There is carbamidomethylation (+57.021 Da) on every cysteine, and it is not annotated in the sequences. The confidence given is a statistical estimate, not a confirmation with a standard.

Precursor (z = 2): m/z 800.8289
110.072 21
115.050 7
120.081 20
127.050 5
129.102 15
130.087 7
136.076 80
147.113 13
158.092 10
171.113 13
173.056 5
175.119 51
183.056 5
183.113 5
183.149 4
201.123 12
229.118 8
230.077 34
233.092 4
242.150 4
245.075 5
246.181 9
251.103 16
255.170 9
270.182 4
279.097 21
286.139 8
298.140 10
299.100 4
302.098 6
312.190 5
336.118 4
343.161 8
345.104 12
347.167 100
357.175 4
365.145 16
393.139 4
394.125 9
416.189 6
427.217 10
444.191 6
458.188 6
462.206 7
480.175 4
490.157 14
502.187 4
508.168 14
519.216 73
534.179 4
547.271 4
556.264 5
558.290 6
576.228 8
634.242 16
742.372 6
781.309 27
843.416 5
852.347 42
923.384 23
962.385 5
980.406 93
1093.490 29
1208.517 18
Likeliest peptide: GGDYDLGAAFDGDGDR
Confidence: 99%
Elemental formula: C66H93N19O28; Matched intensity: 78%; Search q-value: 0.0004; Measured neutral mass: 1599.643 Da; Residues the ladder does not order: G12-D13, G14-D15
Fragment assignments:
y(3)	347.167
y(10)	980.406
imm Y	136.076
y(5)	519.216
y(1)	175.119
y(8)	852.347
b(3)	230.077
y(11)	1093.490
y(7)	781.309
y(9)	923.384
internal DY	279.097
imm F	120.081
y(12)	1208.517
y(6)	634.242
internal DY-CO	251.103
a(4)	365.145
b(5)-H2O	490.157
b(5)	508.168
internal LG	171.113
internal DGDG	345.104
internal DL-CO	201.123
y(1)-NH3	158.092
internal DYD	394.125
internal DLG	286.139
internal DL	229.118
b(2)	115.050
internal GD	173.056
internal DLGA	357.175
a(5)	480.175
b(4)	393.139
y(5)-NH3	502.187
internal GDY	336.118
internal LGA	242.150

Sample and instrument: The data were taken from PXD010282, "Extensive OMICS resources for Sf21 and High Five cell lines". Species listed for the study: Spodoptera frugiperda and Trichoplusia ni. Sample details: strain: Sf21; material: cells; extract: tryptic peptides, high pH reversed-phase prefractionated; method: MaxQuant Andromeda peak list, HCD FTMS. The digest was prepared with trypsin. Where isotope peaks gave a fragment's charge, it was converted to its singly charged m/z.